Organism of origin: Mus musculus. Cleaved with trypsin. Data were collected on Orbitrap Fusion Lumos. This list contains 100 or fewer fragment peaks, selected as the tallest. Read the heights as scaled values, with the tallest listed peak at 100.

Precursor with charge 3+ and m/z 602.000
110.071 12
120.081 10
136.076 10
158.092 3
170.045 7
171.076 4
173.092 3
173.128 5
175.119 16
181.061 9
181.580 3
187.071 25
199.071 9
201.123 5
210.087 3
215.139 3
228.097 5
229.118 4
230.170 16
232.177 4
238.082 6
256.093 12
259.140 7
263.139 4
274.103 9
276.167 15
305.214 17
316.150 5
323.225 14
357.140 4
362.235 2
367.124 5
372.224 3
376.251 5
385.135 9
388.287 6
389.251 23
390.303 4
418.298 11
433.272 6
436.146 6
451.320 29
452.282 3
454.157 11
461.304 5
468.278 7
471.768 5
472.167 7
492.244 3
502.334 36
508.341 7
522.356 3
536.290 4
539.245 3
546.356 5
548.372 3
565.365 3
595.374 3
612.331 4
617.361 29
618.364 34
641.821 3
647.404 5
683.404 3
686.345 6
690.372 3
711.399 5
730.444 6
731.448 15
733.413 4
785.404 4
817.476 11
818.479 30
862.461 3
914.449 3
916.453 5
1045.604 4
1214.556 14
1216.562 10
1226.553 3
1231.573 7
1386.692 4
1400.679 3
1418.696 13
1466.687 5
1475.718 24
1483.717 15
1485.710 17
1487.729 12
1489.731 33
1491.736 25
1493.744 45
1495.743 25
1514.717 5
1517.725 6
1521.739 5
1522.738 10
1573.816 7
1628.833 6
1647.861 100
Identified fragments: no ion series assigned
Putative IDs: unidentified
Precursor neutral mass: 1802.978 Da